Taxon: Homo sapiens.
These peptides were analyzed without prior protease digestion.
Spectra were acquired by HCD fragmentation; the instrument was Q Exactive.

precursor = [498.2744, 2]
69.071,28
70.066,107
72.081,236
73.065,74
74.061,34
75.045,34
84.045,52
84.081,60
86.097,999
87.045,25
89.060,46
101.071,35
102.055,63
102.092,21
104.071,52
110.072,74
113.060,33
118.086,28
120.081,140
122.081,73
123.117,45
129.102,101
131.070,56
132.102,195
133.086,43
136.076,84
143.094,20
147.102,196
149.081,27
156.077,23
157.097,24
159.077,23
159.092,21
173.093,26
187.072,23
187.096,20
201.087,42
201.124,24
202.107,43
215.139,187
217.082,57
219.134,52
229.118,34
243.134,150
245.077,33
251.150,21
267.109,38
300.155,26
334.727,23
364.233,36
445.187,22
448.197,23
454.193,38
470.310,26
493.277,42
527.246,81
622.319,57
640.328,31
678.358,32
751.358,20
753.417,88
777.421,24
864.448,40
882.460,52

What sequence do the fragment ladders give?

Charge 2+ and m/z 498.2744 put the neutral mass of the precursor at 994.534 Da.

The y ladder begins at 19.018 (water plus a proton) and is read from the C-terminus:
y1 132.102: +113.084 = L/I
y 527.246: +395.144 = unidentified residues
y 640.328: +113.082 = L/I
y 753.417: +113.089 = L/I
y 882.460: +129.043 = E
Whole peptide (MH+) minus the last y ion: 113.08 = L/I

b series from the N-terminal end, starting value H+ (1.007):
b2 243.134: +242.127 = a gap that could be E + L/I, or K + N
b 864.448: +621.314 = unidentified residues
MH+ - H2O - last b ion: 113.08 = L/I

Together the steps give LELL(395.144 Da)L, with each open stretch written as its mass. L stands for leucine or isoleucine, which have the same mass.

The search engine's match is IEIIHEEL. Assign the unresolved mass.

HEE weighs 395.144, for the gap of 395.144.
The peptide's calculated mass is 994.534 Da.

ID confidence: very strong
Explained peaks:
84.05 → Imm-E-H2O
86.10 → Imm-L/I
102.06 → Imm-E
110.07 → Imm-H
132.10 → y1
215.14 → a2
243.13 → b2
251.15 → internal IH
267.11 → internal HE
364.23 → internal IIH
493.28 → internal EIIH
527.25 → y4
622.32 → y5-H2O
640.33 → y5
753.42 → y6
864.45 → b7
882.46 → y7